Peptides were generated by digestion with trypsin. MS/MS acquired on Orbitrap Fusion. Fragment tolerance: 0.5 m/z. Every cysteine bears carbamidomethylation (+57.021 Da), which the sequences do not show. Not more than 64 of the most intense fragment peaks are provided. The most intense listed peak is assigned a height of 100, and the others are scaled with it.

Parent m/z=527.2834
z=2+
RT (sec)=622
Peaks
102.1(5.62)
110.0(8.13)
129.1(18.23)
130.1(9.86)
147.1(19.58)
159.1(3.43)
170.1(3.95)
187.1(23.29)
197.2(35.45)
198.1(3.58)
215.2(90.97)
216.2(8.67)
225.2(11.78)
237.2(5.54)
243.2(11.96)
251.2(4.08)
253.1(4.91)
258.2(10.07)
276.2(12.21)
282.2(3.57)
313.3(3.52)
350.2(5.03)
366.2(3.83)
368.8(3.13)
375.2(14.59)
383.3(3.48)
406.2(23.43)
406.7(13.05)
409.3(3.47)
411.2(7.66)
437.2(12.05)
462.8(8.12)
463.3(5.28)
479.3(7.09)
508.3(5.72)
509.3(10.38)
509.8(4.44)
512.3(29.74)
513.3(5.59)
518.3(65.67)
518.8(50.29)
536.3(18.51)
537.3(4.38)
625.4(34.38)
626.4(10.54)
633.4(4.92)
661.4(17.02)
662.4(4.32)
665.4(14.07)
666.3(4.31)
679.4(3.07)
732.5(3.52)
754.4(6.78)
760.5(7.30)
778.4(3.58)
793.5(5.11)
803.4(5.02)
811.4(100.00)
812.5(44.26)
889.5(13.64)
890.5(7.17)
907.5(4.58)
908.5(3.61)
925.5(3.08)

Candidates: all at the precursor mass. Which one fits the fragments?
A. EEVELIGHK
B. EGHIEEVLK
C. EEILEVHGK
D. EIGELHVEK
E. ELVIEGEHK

The answer is D. The number of matched b and y ions is 3 for A, 6 for B, 3 for C, 14 for D and 6 for E.

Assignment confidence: 0.99
Peak identities:
102.1,a1
110.0,immonium H
129.1,y1-H2O
147.1,y1
215.2,a2
225.2,b2-H2O
243.2,b2
258.2,y2-H2O
276.2,y2
282.2,b3-H2O
313.3,y5++
375.2,y3
406.2,y7++
411.2,b4-H2O
462.8,y8++
512.3,y4
513.3,y4 isotope
518.3,prec-H2O++
625.4,y5
626.4,y5 isotope
661.4,b6-H2O
662.4,b6-H2O isotope
679.4,b6
754.4,y6
760.5,b7-H2O
778.4,b7
793.5,y7-H2O
811.4,y7
812.5,y7 isotope
889.5,b8-H2O
890.5,b8-H2O isotope